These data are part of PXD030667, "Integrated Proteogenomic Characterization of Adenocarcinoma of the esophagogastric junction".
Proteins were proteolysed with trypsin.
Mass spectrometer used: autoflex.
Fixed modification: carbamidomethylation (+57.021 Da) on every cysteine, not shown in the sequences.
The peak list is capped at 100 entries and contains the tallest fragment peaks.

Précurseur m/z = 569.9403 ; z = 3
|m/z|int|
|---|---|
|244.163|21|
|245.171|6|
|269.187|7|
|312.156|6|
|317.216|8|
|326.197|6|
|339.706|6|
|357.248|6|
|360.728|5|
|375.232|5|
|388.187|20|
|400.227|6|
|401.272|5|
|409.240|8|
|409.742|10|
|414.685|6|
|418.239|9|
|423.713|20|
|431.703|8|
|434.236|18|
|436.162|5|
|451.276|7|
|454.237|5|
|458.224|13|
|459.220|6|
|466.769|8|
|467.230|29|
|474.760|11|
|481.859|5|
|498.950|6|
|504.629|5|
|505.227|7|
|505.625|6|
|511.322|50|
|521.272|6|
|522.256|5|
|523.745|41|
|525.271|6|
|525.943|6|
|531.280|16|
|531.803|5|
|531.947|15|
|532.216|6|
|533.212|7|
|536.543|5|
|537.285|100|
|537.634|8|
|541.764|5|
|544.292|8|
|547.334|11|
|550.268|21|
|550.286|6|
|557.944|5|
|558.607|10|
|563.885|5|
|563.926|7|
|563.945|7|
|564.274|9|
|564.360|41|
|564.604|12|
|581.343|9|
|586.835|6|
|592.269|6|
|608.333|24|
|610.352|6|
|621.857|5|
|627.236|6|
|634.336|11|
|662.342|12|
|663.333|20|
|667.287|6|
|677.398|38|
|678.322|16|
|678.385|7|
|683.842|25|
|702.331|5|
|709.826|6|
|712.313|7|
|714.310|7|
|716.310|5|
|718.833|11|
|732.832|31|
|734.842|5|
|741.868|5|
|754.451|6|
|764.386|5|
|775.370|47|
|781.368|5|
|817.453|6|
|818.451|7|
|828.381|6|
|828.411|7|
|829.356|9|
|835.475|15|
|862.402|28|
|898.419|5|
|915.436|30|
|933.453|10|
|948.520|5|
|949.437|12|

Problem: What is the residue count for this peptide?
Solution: Its length is 15 residues.

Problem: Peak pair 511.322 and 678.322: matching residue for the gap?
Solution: The gap is 167.000, which matches serine (S) with phosphorylation, residue mass 166.998.

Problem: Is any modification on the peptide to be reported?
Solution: Affirmative: phosphorylation on S4 and phosphorylation on S10.

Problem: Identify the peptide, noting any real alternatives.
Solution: KRPS(ph)LPSSPS(ph)PGLPK 0.99

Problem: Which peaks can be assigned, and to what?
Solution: y2 244.163, y3 357.248, y7^2+ 388.187, b8-H3PO4^2+ 418.239, b7^2+ 423.713, y8^2+ 431.703, b4-H3PO4 451.276, b8-H2O^2+ 458.224, b9-H3PO4^2+ 466.769, b8^2+ 467.230, y10-H3PO4^2+ 474.760, y5 511.322, y10^2+ 523.745, b4-NH3 532.216, p-H3PO4^3+ 537.285, b10-H3PO4^2+ 550.268, p-H2O^3+ 563.945, p-NH3^3+ 564.274, b5-H3PO4 564.360, p-NH3^3+ isotope 564.604, a5 634.336, b5 662.342, y13-H3PO4^2+ 663.333, b12-H2O^2+ 667.287, y7-H3PO4 677.398, y6 678.322, b13-H3PO4^2+ 683.842, y13^2+ 712.313, b13^2+ 732.832, y7 775.370, b14^2+ 781.368, b7-H2O 828.411, b8-H3PO4 835.475, y8 862.402, b8-H2O 915.436, b8 933.453, y10-H3PO4 948.520, y9 949.437

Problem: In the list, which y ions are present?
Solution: y2, y3, y5, y6, y7, y8, y9, y10 and y13.